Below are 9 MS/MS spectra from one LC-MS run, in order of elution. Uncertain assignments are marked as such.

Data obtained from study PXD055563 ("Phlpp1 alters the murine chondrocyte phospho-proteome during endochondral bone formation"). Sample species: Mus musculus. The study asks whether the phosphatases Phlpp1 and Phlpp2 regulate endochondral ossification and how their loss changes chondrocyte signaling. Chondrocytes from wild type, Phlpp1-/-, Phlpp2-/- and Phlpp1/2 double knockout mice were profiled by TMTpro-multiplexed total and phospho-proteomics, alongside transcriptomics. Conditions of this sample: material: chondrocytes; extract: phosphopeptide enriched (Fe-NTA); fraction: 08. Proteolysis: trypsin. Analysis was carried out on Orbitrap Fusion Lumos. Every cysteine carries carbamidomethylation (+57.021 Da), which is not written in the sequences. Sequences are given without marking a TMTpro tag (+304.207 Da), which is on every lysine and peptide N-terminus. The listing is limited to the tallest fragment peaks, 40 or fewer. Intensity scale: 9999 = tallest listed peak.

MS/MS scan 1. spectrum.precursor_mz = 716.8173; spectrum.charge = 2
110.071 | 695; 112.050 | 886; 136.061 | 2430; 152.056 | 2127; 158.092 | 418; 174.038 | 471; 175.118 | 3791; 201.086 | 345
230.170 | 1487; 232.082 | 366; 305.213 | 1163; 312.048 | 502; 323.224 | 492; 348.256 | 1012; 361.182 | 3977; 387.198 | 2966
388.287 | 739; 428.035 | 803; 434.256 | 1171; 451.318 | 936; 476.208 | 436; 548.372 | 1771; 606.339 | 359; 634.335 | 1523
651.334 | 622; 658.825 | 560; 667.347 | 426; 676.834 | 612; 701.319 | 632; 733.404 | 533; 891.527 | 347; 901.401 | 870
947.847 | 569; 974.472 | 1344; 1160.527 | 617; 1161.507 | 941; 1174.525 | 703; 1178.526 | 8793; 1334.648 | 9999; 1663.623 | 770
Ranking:
- EAEVGS[Phospho]DGER: 0.99
PTMs: phosphorylation on S6 | Chemical formula: C48[13C]7H91N14[15N]2O26P | Precursor mass error: -0.2 ppm | Intensity explained: 28% | Backbone bonds with an ion: 6 of 9 | Measured neutral mass: 1431.620 Da
Annotated peaks: 158.092 (y1-NH3), 175.118 (y1), 305.213 (cleaved tag), 361.182 (y3), 434.256 (b1), 476.208 (y4), 606.339 (a3), 634.335 (b3), 701.319 (y7-H3PO4), 733.404 (b4), 901.401 (y9-H3PO4), 974.472 (b7-H3PO4), 1160.527 (b9-H3PO4)

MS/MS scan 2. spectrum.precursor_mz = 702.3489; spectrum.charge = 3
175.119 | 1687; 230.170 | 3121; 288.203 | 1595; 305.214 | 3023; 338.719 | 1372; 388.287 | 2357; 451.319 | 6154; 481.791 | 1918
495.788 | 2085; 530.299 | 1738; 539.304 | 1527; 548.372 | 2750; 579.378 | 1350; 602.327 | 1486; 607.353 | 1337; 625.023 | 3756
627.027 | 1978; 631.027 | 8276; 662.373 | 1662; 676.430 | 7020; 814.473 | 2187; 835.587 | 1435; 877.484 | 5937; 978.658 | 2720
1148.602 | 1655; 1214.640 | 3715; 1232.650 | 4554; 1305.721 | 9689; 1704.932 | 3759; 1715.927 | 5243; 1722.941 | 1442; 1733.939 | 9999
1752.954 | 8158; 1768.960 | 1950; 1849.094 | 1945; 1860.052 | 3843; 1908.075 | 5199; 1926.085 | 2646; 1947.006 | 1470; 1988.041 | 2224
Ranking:
- RYPSS[Phospho]ISSS[Phospho]PQK: 0.60
- RYPS[Phospho]SISSS[Phospho]PQK: 0.20
- RYPSSIS[Phospho]SS[Phospho]PQK: 0.10
- RYPSS[Phospho]ISS[Phospho]SPQK: 0.05
The site of the modification is ambiguous.
Measured neutral mass: 2104.025 Da
Annotated peaks under the best match: 305.214 (cleaved tag), 338.719 (y3²⁺), 451.319 (y1), 495.788 (b6-H3PO4²⁺), 539.304 (b7-H3PO4²⁺), 579.378 (y2), 607.353 (b2-NH3), 676.430 (y3), 877.484 (b5-H3PO4)

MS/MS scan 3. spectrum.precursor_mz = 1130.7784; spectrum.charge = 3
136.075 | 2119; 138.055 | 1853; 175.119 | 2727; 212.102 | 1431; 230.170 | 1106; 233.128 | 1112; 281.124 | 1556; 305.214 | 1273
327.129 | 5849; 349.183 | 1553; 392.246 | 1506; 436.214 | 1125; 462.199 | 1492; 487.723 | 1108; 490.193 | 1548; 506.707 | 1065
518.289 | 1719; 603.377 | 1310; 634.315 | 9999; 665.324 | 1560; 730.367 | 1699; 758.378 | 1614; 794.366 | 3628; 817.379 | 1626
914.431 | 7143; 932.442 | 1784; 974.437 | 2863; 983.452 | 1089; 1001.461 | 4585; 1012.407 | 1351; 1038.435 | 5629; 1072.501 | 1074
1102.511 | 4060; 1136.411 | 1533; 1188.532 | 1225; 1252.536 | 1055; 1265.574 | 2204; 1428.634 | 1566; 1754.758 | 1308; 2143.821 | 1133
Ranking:
- SGS[Phospho]M[Oxidation]EEDVDTSPGGDYYTSPNS[Phospho]PTSSSR: 0.98
PTMs: phosphorylation on S3, oxidation on M4 and phosphorylation on S22 | Chemical formula: C125[13C]7H203N33[15N]2O63P2S | Precursor mass error: +0.2 ppm | Intensity explained: 76% | Backbone bonds with an ion: 7 of 27 | Measured neutral mass: 3389.313 Da
Annotated peaks: 136.075 (imm Y), 175.119 (y1), 212.102 (PN internal), 305.214 (cleaved tag), 327.129 (PGGD internal), 349.183 (y3), 392.246 (b1), 436.214 (y4), 490.193 (PGGDY internal), 506.707 (y9²⁺), 518.289 (b3-H3PO4), 634.315 (y6), 665.324 (b4-H3PO4), 794.366 (b5-H3PO4), 817.379 (y8-H3PO4), 914.431 (y9-H3PO4), 1001.461 (y10-H3PO4), 1012.407 (y9), 1038.435 (b7-H3PO4), 1102.511 (y11-H3PO4), 1136.411 (b7), 1252.536 (b9-H3PO4), 1265.574 (y12-H3PO4), 1428.634 (y13-H3PO4), 1754.758 (y17-H3PO4)

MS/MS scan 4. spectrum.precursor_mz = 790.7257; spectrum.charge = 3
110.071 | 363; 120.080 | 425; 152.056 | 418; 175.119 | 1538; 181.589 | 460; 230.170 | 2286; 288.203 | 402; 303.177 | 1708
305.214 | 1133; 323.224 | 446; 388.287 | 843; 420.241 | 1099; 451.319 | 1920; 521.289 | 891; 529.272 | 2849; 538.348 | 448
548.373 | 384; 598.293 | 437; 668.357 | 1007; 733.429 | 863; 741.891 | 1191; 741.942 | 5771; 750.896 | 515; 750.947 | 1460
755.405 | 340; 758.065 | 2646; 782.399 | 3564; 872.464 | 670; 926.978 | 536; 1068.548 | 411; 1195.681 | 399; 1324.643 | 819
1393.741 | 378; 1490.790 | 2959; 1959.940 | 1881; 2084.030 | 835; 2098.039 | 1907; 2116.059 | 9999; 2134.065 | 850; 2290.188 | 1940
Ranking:
- DTFNPYAEKS[Phospho]PEQR: 0.99
PTMs: phosphorylation on S10 | Chemical formula: C89[13C]14H159N22[15N]4O35P | Precursor mass error: +0.1 ppm | Intensity explained: 37% | Backbone bonds with an ion: 7 of 13 | Measured neutral mass: 2369.155 Da
Annotated peaks: 120.080 (imm F), 175.119 (y1), 303.177 (y2), 305.214 (cleaved tag), 420.241 (b1), 521.289 (b2), 529.272 (y4), 598.293 (y5-H3PO4), 668.357 (b3), 758.065 (p-H3PO4³⁺), 782.399 (b4), 872.464 (b10-H3PO4²⁺), 926.978 (y13-H3PO4²⁺), 1393.741 (y9-H3PO4), 1490.790 (y10-H3PO4)

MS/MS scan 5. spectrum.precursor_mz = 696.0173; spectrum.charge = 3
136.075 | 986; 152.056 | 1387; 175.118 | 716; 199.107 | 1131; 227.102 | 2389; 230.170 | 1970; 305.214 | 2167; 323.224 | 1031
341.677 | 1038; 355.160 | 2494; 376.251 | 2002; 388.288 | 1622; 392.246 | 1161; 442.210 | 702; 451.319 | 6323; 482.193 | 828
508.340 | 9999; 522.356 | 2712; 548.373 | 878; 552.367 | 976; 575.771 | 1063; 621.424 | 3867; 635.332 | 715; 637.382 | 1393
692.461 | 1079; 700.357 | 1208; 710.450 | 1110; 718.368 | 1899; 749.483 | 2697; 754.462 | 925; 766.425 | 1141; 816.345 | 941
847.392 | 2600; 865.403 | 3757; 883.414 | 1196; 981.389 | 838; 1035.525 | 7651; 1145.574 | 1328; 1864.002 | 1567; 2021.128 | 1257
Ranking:
- SSS[Phospho]STM[Oxidation]LDGAGALGK: 0.40
- SS[Phospho]SSTM[Oxidation]LDGAGALGK: 0.35
- SSSS[Phospho]TM[Oxidation]LDGAGALGK: 0.15
The site of the modification is ambiguous.
Measured neutral mass: 2085.030 Da
Annotated peaks under the best match: 305.214 (cleaved tag), 392.246 (b1), 451.319 (y1), 508.340 (y2), 621.424 (y3), 635.332 (b4-H3PO4), 692.461 (y4), 749.483 (y5), 816.345 (b5-H2O), 883.414 (b6-H3PO4), 981.389 (b6)

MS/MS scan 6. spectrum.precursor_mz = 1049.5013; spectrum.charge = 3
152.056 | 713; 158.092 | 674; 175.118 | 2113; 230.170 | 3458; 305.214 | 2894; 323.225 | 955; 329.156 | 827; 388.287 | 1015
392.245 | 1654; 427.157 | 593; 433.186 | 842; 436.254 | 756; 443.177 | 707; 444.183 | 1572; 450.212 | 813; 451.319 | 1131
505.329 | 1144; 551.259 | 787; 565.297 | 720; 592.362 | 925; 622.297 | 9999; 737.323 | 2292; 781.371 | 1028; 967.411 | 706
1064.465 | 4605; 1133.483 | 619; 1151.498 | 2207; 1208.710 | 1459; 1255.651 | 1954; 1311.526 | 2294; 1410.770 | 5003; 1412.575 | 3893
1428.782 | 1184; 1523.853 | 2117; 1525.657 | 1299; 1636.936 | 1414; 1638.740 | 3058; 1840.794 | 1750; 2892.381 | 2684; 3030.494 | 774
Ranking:
- SLSKS[Phospho]DSDLLTCSPTEDATMGSR: 0.80
- SLSKSDS[Phospho]DLLTCSPTEDATMGSR: 0.10
The site of the modification is ambiguous.
Measured neutral mass: 3145.482 Da
Annotated peaks under the best match: 158.092 (y1-NH3), 175.118 (y1), 305.214 (cleaved tag), 392.245 (b1), 433.186 (y4-NH3), 443.177 (PTED internal), 450.212 (y4), 505.329 (b2), 551.259 (y5), 592.362 (b3), 622.297 (y6), 737.323 (y7), 967.411 (y9), 1064.465 (y10), 1133.483 (y11-H2O), 1151.498 (y11), 1208.710 (b6-H3PO4), 1311.526 (y12), 1410.770 (b8-H3PO4), 1412.575 (y13), 1523.853 (b9-H3PO4), 1525.657 (y14), 1636.936 (b10-H3PO4), 1638.740 (y15), 1840.794 (y17)

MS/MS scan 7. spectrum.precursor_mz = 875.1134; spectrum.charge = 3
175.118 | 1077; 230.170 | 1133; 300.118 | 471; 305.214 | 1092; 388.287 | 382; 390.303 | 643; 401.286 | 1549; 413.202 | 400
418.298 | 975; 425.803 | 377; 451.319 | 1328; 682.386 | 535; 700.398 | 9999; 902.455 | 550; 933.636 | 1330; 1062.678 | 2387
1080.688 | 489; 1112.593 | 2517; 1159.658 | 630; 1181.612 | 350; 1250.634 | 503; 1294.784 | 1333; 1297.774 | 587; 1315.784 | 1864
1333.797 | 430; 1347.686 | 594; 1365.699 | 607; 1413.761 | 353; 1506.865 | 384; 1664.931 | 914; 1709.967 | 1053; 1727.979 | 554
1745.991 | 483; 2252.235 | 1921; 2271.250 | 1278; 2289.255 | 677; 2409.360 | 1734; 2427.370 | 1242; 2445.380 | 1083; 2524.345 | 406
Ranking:
- IKT[Phospho]EPSS[Phospho]PLSDPSDIIR: 0.50
- IKTEPS[Phospho]S[Phospho]PLSDPSDIIR: 0.40
- IKT[Phospho]EPS[Phospho]SPLSDPSDIIR: 0.05
The site of the modification is ambiguous.
Measured neutral mass: 2622.318 Da
Annotated peaks under the best match: 175.118 (y1), 300.118 (SDP internal), 305.214 (cleaved tag), 390.303 (a1), 401.286 (y3), 413.202 (PLSD internal), 418.298 (b1), 425.803 (b2²⁺), 682.386 (y6-H2O), 700.398 (y6), 902.455 (y8), 933.636 (b3-H3PO4), 1062.678 (b4-H3PO4), 1112.593 (y10), 1181.612 (y11-H3PO4), 1365.699 (y13-H3PO4), 1413.761 (b7-H3PO4)

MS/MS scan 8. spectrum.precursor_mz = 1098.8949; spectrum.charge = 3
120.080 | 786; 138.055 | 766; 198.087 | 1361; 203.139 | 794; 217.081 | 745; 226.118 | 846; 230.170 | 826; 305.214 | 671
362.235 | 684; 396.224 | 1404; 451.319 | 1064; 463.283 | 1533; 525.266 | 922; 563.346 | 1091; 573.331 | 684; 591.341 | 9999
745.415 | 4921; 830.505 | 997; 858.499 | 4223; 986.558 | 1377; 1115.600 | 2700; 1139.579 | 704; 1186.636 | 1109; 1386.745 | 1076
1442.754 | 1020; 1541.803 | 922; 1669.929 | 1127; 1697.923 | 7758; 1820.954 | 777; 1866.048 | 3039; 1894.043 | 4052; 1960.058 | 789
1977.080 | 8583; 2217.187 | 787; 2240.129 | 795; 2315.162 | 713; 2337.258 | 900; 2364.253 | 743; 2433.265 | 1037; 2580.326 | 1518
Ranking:
- GTQPGLQEAQQVRPVTPSGFSEVVGS[Phospho]ALA: 0.80
- GTQPGLQEAQQVRPVT[Phospho]PSGFSEVVGSALA: 0.05
- something unlisted: 0.15
The site of the modification is ambiguous.
Measured neutral mass: 3293.663 Da
Annotated peaks under the best match: 120.080 (imm F), 203.139 (y2), 217.081 (SE internal), 226.118 (QP internal), 305.214 (cleaved tag), 362.235 (b1), 396.224 (QPGL internal), 463.283 (b2), 525.266 (PGLQE internal), 563.346 (a3), 573.331 (b3-H2O), 591.341 (b3), 745.415 (b5), 830.505 (a6), 858.499 (b6), 986.558 (b7), 1115.600 (b8), 1186.636 (b9), 1442.754 (b11), 1669.929 (a13), 1697.923 (b13), 1866.048 (a15), 1894.043 (b15), 1977.080 (b16-H2O)

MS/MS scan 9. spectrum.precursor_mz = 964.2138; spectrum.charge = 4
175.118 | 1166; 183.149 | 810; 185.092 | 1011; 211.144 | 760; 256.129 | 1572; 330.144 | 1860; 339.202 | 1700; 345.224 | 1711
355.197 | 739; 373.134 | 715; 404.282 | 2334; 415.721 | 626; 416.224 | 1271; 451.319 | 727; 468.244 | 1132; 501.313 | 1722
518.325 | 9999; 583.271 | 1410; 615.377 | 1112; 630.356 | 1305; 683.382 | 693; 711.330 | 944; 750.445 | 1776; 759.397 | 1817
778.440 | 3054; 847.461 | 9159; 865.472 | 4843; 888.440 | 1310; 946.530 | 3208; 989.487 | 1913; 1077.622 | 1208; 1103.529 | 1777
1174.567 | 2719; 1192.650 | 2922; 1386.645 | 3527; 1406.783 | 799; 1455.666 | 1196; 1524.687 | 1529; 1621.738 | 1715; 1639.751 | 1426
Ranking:
- VNPYSVIDITPLQEDQPSS[Phospho]PDANTEEEGVGLR: 0.95
- VNPYSVIDITPLQEDQPS[Phospho]SPDANTEEEGVGLR: 0.05
The site of the modification is ambiguous.
PTMs: phosphorylation on S19 | Chemical formula: C156[13C]7H259N40[15N]2O63P | Precursor mass error: -0.2 ppm | Intensity explained: 87% | Backbone bonds with an ion: 18 of 31 | Measured neutral mass: 3852.826 Da
Annotated peaks under the best match: 175.118 (y1), 183.149 (PL-CO internal), 185.092 (PS internal), 211.144 (PL internal), 339.202 (PLQ internal), 345.224 (y3), 373.134 (QED internal), 404.282 (b1), 468.244 (PLQE internal), 501.313 (y5), 518.325 (b2), 583.271 (PLQED internal), 615.377 (b3), 630.356 (y6), 711.330 (PLQEDQ internal), 750.445 (a4), 759.397 (y7), 778.440 (b4), 847.461 (b5-H2O), 865.472 (b5), 888.440 (y8), 946.530 (b6-H2O), 989.487 (y9), 1077.622 (b7), 1103.529 (y10), 1174.567 (y11), 1192.650 (b8), 1386.645 (y13), 1406.783 (b10), 1455.666 (y14-H3PO4), 1639.751 (y16-H3PO4)